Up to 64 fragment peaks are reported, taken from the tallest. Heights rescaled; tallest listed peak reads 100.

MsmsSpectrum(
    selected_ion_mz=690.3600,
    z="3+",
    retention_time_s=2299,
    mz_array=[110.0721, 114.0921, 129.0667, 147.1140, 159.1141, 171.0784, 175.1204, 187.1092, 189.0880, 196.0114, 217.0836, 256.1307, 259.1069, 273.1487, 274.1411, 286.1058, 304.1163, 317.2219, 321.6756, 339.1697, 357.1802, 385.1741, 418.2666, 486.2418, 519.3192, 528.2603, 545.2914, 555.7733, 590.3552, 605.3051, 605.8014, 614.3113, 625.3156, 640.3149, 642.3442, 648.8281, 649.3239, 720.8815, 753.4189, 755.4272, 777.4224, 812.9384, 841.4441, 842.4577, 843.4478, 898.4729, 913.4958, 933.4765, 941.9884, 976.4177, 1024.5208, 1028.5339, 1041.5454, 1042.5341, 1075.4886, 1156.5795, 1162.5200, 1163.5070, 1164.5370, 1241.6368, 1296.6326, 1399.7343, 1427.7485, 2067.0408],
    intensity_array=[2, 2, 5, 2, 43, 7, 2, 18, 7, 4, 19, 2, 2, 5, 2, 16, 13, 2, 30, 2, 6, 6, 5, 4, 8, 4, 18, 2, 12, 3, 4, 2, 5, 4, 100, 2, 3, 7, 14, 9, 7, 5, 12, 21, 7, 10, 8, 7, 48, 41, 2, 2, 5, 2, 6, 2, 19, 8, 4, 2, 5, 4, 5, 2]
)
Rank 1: SVSNGALRQDQASLPPAMAR (almost certain)
Modified residues: none
Calculated mass: 2068.0484 Da
Error: +4.7 ppm
Protein: Tyrosine-protein phosphatase non-receptor type 14 (PTPN14, Q15678)
Species: Homo sapiens
Measured neutral mass: 2068.058 Da
Order not shown by the fragments: S1-V2, R8-Q9, D10-Q11, P16-A19
Fragment annotation:
- internal GA, 129.0667
- a2, 159.1141
- y1, 175.1204
- b2, 187.1092
- b3-H2O, 256.1307
- internal SNG, 259.1069
- y5^2, 273.1487
- b3, 274.1411
- y6^2, 321.6756
- y5-NH3, 528.2603
- y5, 545.2914
- b12-H2O^2, 605.3051
- b12-NH3^2, 605.8014
- b12^2, 614.3113
- y6-NH3, 625.3156
- y6, 642.3442
- b13-H2O^2, 648.8281
- y13^2, 720.8815
- y7, 755.4272
- y14^2, 777.4224
- y15^2, 812.9384
- y16^2, 841.4441
- y8, 842.4577
- y17^2, 898.4729
- b9, 913.4958
- y18-NH3^2, 933.4765
- y18^2, 941.9884
- b11, 1156.5795
- b13-H2O, 1296.6326

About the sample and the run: The biological material was derived from Homo sapiens. Digestion: trypsin. Spectra were acquired by HCD fragmentation.